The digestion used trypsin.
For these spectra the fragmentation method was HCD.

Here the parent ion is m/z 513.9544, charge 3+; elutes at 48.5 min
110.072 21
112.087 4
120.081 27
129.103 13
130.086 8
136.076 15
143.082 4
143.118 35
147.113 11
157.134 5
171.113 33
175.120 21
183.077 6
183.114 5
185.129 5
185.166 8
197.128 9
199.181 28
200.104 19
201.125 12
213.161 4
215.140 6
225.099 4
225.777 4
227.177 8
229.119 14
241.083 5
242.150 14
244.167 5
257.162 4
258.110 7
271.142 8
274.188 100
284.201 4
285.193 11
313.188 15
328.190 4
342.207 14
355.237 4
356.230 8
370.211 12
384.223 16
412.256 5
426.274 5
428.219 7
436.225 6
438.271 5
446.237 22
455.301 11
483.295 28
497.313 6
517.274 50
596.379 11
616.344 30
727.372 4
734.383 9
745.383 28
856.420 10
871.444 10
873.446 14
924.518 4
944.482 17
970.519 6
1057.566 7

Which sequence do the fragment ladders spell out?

Given a precursor m/z of 513.9544 and a charge of 3+, the neutral mass equals 1538.841 Da.

Take water plus a proton (19.018) as the start and read the y series from the C-terminus:
y1 175.120: +156.102 = R
y2 274.188: +99.068 = V
y4 446.237: +172.049 = a gap that may be D + G (this step gives no order)
y5 517.274: +71.037 = A
y6 616.344: +99.070 = V
y7 745.383: +129.039 = E
y8 873.446: +128.063 = Q
y9 944.482: +71.036 = A
y10 1057.566: +113.084 = L/I
Remainder from the last y ion to MH+: 482.28 = a gap (residues unknown)

b series, N-terminal end first, starting from the mass of a proton (1.007):
b2 171.113: +170.106 = a gap that may be A + V, or G + L/I (this step gives no order)
b3 242.150: +71.037 = A
b4 313.188: +71.038 = A
b5 370.211: +57.023 = G
b6 483.295: +113.084 = L/I
b7 596.379: +113.084 = L/I
b? 924.518: +328.139 = a gap (residues unknown)

From these steps alone: <170.106>AAGLLAQEVA<172.049>VR. L = Leu or Ile.

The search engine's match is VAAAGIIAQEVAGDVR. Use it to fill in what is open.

The gap of 170.106 is VA, calculated 170.106.
The gap of 172.049 is GD, calculated 172.048.
Total: 1538.842 Da calculated, 1538.841 Da from the precursor.

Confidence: 99%
Annotation:
mz,ion
112.087,immonium R-NH3
143.082,int(AA)
143.118,a2
157.134,int(IA-CO)
171.113,b2
175.120,y1
185.129,int(IA)
199.181,int(II-CO)
200.104,int(AQ)
201.125,int(EV-CO)
227.177,int(II)
229.119,int(EV)
242.150,b3
257.162,y2-NH3
258.110,int(QE)
271.142,int(AAAG)
274.188,y2
285.193,a4
313.188,b4
355.237,int(AGII)
370.211,b5
426.274,int(IIAQ)
446.237,y4
455.301,a6
483.295,b6
517.274,y5
596.379,b7
616.344,y6
727.372,y7-H2O
745.383,y7
856.420,y8-NH3
873.446,y8
924.518,b10
944.482,y9
1057.566,y10